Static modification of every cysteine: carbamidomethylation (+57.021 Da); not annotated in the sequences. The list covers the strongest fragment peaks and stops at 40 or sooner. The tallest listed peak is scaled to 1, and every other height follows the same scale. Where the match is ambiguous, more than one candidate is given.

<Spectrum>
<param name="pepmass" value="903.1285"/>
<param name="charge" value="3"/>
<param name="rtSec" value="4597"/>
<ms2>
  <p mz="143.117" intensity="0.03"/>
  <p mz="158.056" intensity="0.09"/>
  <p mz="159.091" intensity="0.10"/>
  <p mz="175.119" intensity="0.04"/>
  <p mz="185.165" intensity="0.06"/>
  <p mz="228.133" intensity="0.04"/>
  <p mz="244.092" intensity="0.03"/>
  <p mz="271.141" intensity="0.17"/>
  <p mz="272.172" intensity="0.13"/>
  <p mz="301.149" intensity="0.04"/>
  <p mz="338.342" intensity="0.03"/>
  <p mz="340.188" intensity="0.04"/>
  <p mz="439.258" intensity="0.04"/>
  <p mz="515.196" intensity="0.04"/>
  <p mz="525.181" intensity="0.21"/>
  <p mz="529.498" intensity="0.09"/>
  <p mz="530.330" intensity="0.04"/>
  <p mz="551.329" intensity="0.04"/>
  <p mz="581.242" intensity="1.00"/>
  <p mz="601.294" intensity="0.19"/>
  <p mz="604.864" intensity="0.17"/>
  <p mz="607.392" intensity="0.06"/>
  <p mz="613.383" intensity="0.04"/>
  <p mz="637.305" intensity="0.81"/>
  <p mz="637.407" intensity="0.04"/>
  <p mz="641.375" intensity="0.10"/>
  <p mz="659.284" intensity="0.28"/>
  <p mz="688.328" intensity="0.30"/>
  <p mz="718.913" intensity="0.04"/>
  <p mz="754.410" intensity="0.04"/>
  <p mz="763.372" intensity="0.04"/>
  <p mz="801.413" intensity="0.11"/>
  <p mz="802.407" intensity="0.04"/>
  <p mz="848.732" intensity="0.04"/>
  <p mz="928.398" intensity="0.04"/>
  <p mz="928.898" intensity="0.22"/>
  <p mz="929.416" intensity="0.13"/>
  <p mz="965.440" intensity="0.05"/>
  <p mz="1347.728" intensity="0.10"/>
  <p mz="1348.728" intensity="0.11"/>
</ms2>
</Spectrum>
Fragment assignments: none
Match: unidentified
Measured neutral mass: 2706.364 Da

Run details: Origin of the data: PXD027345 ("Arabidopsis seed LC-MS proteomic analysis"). Organism(s): Arabidopsis thaliana. Freeze-dried seeds extracted in Tris/sucrose/KCl/MgCl2 buffer with cycloheximide and chloramphenicol; chloroform/methanol precipitation; tryptic digest; Oasis HLB SPE cleanup; nanoAcquity 2-D UPLC coupled to Q Exactive HF. Recorded for this sample: strain: Columbia-0; material: germinating seeds; genotype: wild type; extract: total protein, chloroform/methanol precipitation, tryptic digest. Digestion: trypsin. Mass spectrometer: Q Exactive HF. Fragmentation method: HCD.